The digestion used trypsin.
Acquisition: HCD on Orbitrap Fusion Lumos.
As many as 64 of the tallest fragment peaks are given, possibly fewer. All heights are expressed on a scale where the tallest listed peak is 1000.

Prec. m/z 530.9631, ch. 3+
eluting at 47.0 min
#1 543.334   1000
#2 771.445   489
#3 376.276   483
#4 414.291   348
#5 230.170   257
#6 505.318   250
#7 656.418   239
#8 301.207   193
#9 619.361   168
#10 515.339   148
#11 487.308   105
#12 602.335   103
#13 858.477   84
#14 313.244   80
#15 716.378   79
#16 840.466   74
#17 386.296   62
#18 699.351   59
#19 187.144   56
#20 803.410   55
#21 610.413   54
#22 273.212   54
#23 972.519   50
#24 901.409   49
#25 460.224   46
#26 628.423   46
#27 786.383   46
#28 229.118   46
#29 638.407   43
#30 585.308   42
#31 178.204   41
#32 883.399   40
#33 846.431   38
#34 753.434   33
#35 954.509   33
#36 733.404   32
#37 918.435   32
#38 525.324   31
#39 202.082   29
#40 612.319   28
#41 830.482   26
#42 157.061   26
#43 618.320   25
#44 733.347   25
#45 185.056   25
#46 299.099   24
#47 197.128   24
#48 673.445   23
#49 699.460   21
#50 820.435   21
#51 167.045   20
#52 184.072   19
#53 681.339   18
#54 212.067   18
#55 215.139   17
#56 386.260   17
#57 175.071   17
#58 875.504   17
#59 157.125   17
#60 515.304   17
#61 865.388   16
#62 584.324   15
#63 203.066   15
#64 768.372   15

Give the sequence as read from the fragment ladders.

The precursor, m/z 530.9631 with charge state 3+, has neutral mass 1589.867 Da.

y series | from C-terminus | start H2O + H+ (19.018):
y1 376.276: +357.258 = K(+229.16)
y2 505.318: +129.042 = E
y3 619.361: +114.043 = N
y4 733.404: +114.043 = N
y5 820.435: +87.031 = S
Last y -> MH+ (whole peptide): 770.44 = an unassigned stretch

b ladder, starting at 1.007 for a proton, read from the N-terminus:
b1 301.207: +300.200 = A with the terminal +229.16
b2 414.291: +113.084 = L/I
b3 543.334: +129.043 = E
b4 656.418: +113.084 = L/I
b5 771.445: +115.027 = D
b6 858.477: +87.032 = S
b7 972.519: +114.042 = N
From the last b ion to the whole peptide (MH+, less water): 600.35 = an unassigned stretch

So the match is [+229.1629]-ALELDSNNEK[+229.1629], and its mass works out to 1589.867 Da. The masses do not tell L from I, so that choice is not read from the ladders.

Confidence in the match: very strong, 99%
What each peak is: 376.276 [y1]; 505.318 [y2]; 619.361 [y3]; 733.404 [y4]; 820.435 [y5]; 301.207 [b1]; 414.291 [b2]; 543.334 [b3]; 656.418 [b4]; 771.445 [b5]; 858.477 [b6]; 972.519 [b7]; 487.308 [y2-H2O]; 602.335 [y3-NH3]; 716.378 [y4-NH3]; 803.410 [y5-NH3]; 918.435 [y6-NH3]; 525.324 [b3-H2O]; 638.407 [b4-H2O]; 753.434 [b5-H2O]; 840.466 [b6-H2O]; 954.509 [b7-H2O]; 273.212 [a1]; 386.296 [a2]; 515.339 [a3]; 628.423 [a4]; 830.482 [a6]; 175.071 [int(DS-CO)]; 184.072 [int(SN-H2O)]; 185.056 [int(DS-H2O)]; 202.082 [int(SN)]; 203.066 [int(DS)]; 229.118 [int(LD)]; 230.170 [intact tag]